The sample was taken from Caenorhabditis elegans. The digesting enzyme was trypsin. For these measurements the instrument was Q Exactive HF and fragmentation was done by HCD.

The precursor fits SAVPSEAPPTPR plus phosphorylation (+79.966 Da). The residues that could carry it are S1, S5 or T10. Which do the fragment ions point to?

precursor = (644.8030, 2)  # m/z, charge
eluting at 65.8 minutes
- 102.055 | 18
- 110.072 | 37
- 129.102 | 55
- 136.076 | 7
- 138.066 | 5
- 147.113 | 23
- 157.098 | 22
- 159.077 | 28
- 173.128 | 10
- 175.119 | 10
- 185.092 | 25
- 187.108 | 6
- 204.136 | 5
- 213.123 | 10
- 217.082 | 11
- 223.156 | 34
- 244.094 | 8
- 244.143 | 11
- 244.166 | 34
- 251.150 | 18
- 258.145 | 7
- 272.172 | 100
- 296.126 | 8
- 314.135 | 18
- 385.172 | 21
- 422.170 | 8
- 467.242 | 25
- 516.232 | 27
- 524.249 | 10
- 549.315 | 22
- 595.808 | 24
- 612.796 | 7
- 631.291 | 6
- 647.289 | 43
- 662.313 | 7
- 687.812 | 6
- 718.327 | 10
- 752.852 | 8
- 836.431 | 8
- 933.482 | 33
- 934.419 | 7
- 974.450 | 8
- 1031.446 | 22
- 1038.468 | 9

With the modification on T10 there is a fit to y5+ at 647.289 and y6+ at 718.327; with it on S5 there is not. b2+ at 159.077, y9++ at 516.232 and y5+ at 647.289 can be explained by T10 but not by S1. It is on T10, making the peptide SAVPSEAPPT[Phospho]PR.

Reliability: very strong
Assignments: 175.119 y1+, 272.172 y2+, 647.289 y5+, 718.327 y6+, 516.232 y9++, 159.077 b2+, 258.145 b3+, 549.315 y5-H3PO4+, 933.482 y9-H3PO4+, 467.242 y9-H3PO4++, 595.808 precursor-H3PO4++, 157.098 PS-CO internal, 185.092 PS internal, 217.082 SE internal, 296.126 PSE-H2O internal, 314.135 PSE internal, 385.172 PSEA internal, 102.055 immonium E